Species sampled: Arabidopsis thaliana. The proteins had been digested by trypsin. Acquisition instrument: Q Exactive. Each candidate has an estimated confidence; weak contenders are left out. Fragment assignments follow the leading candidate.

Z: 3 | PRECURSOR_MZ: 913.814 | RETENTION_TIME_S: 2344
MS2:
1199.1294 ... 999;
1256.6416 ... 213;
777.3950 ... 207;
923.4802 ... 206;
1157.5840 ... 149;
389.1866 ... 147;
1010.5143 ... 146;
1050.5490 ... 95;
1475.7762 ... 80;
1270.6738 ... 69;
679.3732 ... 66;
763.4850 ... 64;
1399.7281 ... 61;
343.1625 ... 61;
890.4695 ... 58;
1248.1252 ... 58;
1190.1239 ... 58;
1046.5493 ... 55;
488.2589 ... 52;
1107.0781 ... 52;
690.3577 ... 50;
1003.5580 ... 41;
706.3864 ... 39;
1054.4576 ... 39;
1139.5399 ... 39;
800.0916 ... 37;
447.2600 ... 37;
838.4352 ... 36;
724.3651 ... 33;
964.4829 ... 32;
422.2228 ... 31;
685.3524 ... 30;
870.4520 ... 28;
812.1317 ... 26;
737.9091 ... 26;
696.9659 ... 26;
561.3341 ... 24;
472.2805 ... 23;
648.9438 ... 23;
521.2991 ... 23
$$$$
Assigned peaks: 343.1625 -> b3 | 422.2228 -> y4 | 521.2991 -> y5 | 679.3732 -> y7 | 923.4802 -> y9 | 1010.5143 -> y10 | 1050.5490 -> y19²⁺ | 1107.0781 -> y20²⁺ | 1157.5840 -> y11 | 1190.1239 -> y22-H2O²⁺ | 1199.1294 -> y22²⁺ | 1248.1252 -> y23-NH3²⁺ | 1256.6416 -> y23²⁺ | 1270.6738 -> y12 | 1399.7281 -> y13
Best match: NLDPSISDEKLKEIFSPFGTVTSSK
Chance of being right: 99%
Mods: none | Molecular formula: C122H195N29O42 | Bonds covered: 12 of 24 | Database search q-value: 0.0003 | Neutral mass: 2738.420 Da | Order not shown by the fragments: N1-L2, P4-S5, S7-K12, P17-F18, G19-T20, T22-K25